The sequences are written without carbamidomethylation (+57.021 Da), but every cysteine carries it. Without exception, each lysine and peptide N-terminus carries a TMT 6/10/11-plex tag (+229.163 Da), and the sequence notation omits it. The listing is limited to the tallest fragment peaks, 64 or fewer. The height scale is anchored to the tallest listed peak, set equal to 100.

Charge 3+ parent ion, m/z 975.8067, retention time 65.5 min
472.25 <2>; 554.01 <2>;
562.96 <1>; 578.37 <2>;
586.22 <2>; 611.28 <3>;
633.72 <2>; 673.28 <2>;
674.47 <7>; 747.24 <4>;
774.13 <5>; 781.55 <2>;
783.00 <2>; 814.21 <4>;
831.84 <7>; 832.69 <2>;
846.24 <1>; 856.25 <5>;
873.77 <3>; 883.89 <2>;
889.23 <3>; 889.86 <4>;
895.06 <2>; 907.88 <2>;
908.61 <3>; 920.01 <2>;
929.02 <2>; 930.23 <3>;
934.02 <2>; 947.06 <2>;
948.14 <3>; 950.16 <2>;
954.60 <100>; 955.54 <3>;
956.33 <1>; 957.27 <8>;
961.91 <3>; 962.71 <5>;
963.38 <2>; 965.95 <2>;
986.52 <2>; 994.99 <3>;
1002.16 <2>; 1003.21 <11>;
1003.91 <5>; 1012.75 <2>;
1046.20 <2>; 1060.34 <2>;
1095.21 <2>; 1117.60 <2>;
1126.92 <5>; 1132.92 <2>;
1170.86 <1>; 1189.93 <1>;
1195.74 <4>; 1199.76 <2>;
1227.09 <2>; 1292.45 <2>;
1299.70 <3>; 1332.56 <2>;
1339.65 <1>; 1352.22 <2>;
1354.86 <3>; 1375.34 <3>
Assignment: IESDAQEPAEPEDDLDIM[Oxidation]LGNK with a sodium ion in place of a proton (+21.982 Da) (unlocalised), 40%
Precursor neutral mass: 2924.398 Da
Fragment annotation: y12 2+ = 814.21; y15 2+ = 962.71; y21 2+ = 1292.45; b4 = 674.47; b10 = 1299.70; b16 2+ = 1003.21

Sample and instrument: Species listed for the study: Homo sapiens and Mus musculus. Recorded for this sample: material: sorted blood reticulocytes; method: TMT multiplexed, SPS-MS3 with FAIMS; fraction: BPRP fraction 04. The peptides result from digestion with trypsin. Fragmentation type: CID. Fragment m/z values are accurate only to about 0.5.